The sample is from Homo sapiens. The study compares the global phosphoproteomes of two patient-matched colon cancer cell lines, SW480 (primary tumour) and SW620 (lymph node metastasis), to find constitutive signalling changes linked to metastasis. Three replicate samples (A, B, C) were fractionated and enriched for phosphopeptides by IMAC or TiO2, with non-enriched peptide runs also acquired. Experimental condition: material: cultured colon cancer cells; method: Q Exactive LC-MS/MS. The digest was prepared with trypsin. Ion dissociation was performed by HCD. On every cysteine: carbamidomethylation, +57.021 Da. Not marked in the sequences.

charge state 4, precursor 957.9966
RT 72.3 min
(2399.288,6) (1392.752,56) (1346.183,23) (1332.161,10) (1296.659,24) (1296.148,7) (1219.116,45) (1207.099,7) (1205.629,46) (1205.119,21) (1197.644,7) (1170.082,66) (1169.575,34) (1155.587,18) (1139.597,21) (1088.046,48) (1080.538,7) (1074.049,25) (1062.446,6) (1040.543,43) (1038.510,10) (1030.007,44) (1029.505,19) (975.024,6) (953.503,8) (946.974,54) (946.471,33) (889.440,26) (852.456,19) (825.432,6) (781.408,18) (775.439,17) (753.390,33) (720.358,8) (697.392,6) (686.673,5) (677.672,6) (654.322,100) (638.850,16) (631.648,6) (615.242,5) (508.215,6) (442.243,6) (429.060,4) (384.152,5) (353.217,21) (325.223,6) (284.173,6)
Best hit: IRRPHDYQPLPGMSENPSVYVPGVVSTVVPDSAHK
Probability correct: 99%
Lower-ranked matches: none
PTMs: none; Monoisotopic mass: 3827.9417 Da; Bonds covered: 18 of 34; Protein: Splicing factor U2AF 65 kDa subunit (U2AF2, P26368); Residues: 226-260; Species: Homo sapiens; Measured neutral mass: 3827.957 Da
Labelled peaks: 284.17 y2 | 442.24 y4 | 654.32 y6 | 753.39 y7 | 852.46 y8 | 953.50 y9 | 1040.54 y10 | 1139.60 y11 | 1392.75 y14 | 775.44 b6 | 638.85 b10(2+) | 781.41 b13(2+) | 889.44 b15(2+) | 946.47 b16(2+) | 1038.51 b18(2+) | 1088.05 b19(2+) | 1169.58 b20(2+) | 1219.12 b21(2+) | 1296.15 b23(2+) | 1029.51 b18-18(2+) | 1030.01 b18-17(2+) | 353.22 VPGV internal | 508.22 PDSAH internal | 946.97 b16(2+) 13C | 1170.08 b20(2+) 13C